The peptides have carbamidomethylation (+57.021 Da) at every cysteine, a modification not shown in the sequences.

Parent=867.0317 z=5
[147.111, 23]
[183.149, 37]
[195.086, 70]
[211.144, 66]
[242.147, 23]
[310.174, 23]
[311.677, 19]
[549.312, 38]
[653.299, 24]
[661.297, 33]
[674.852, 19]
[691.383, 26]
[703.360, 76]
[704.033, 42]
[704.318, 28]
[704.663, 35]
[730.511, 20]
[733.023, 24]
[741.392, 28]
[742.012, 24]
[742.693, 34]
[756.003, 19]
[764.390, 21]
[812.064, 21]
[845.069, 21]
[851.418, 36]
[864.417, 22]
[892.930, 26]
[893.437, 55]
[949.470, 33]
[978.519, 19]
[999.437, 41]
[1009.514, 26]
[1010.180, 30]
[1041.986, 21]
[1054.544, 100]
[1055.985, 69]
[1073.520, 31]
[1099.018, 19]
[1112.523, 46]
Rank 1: no reliable match

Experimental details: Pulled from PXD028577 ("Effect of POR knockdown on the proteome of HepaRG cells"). The sample comes from Homo sapiens. Sample details: strain: HepaRG; material: differentiated HepaRG cells; genotype: vector control. The digest was prepared with trypsin. Note that the instrument was 6550 iFunnel Q-TOF LC/MS.